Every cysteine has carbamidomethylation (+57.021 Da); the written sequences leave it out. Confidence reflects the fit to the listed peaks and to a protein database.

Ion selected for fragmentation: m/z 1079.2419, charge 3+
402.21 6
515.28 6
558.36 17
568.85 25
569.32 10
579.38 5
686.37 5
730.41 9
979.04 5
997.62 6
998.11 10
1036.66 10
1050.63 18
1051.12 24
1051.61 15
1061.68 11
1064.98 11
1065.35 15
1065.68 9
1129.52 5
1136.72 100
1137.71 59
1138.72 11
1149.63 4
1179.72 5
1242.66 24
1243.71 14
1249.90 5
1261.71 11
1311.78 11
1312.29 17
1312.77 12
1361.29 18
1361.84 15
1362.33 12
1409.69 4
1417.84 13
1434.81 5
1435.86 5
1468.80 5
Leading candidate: (carb)-SGDVIVTYNHIPIYSVGQLPPLVGDTRPGK
Match confidence: 35%
Peak labels: 1136.72 -> y11 | 1137.71 -> y11 13C | 568.85 -> y11²⁺ | 1242.66 -> b11 | 1050.63 -> b19²⁺ | 1361.29 -> y25²⁺ | 558.36 -> y5 | 1243.71 -> b11 13C | 1417.84 -> y26²⁺ or y14-NH3 | 1311.78 -> y24²⁺ or a12 | 730.41 -> y7 | 997.62 -> y19²⁺ | 402.21 -> b4 | 515.28 -> b5 | 1179.72 -> y22²⁺ | 1249.90 -> y12 | 1129.52 -> b10

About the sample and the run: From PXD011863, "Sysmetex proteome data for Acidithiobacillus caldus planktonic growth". The sample under study is from Acidithiobacillus caldus. Conditions of this sample: material: planktonic cells. Proteolysis: trypsin. The data come from LTQ Orbitrap Elite. MS2 resolution: low (0.5 m/z tolerance).